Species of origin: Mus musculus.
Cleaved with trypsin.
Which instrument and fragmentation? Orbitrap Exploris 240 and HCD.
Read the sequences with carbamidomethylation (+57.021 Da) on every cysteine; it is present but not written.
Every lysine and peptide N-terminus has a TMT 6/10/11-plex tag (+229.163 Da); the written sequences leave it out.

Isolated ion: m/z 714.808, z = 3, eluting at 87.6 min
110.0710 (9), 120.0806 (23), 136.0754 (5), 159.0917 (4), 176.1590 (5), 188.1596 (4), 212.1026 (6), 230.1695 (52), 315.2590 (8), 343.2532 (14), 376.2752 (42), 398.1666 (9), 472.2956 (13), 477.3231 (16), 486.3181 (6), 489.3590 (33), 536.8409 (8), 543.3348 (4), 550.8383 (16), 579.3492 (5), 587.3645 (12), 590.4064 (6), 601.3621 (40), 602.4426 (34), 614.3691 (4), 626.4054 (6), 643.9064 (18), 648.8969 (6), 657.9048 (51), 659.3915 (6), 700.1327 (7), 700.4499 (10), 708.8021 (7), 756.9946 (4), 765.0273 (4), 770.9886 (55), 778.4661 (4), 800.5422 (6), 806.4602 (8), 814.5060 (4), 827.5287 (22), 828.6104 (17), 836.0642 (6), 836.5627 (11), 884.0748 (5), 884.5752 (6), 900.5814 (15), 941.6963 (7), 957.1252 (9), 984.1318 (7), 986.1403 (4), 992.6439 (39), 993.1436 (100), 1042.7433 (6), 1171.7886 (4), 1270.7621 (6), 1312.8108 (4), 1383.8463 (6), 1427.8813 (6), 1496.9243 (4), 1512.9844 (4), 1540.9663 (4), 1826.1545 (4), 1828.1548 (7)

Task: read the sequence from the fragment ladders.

Neutral mass 2141.402 Da (precursor m/z 714.808, 3+).

The y-ion series, read from the C-terminus, with a start of 19.018 (water plus a proton):
y1 376.2752: +357.2574 = K(+229.16)
y2 489.3590: +113.0838 = L/I
y3 602.4426: +113.0836 = L/I
y5 828.6104: +226.1678 = perhaps L/I + L/I
y6 941.6963: +113.0859 = L/I
y7 1042.7433: +101.0470 = T
y8 1171.7886: +129.0453 = E
Taking the last y ion from MH+ leaves 970.62 = an open gap

b series from the N-terminal end, starting value H+ (1.007):
b1 343.2532: +342.2459 = L/I with the terminal +229.16
b2 472.2956: +129.0424 = E
b3 543.3348: +71.0392 = A
b4 614.3691: +71.0343 = A
b? 1427.8813: +813.5122 = an open gap
b? 1540.9663: +113.0850 = L/I
Gap from the last b ion to MH+ - H2O: 583.43 = an open gap

Given the precursor mass, the b ion at 614.3691 and the y ion at 1171.7886 break bonds that are 357.26 apart: K(+229.16)
Given the precursor mass, the b ion at 1427.8813 and the y ion at 828.6104 break bonds that are 113.07 apart: L/I

The matched sequence, IEAAKETLLLLLK, has a theoretical mass of 2141.401 Da. These steps cannot tell L from I.

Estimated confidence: 0.99
Annotated peaks: intact tag = 230.1695, a1 = 315.2590, b1 = 343.2532, y1 = 376.2752, b2 = 472.2956, b5(2+) = 486.3181, y2 = 489.3590, b3 = 543.3348, b6(2+) = 550.8383, b7(2+) = 601.3621, y3 = 602.4426, b4 = 614.3691, b8-18(2+) = 648.8969, b8(2+) = 657.9048, int. AKET = 659.3915, precursor-18(3+) = 708.8021, y9(2+) = 765.0273, b10(2+) = 770.9886, y10(2+) = 800.5422, b11(2+) = 827.5287, y5 = 828.6104, y11(2+) = 836.0642, y11(2+) isotope = 836.5627, b12(2+) = 884.0748, b12(2+) isotope = 884.5752, y12(2+) = 900.5814, y6 = 941.6963, y7 = 1042.7433, y8 = 1171.7886, b9 = 1427.8813, b10 = 1540.9663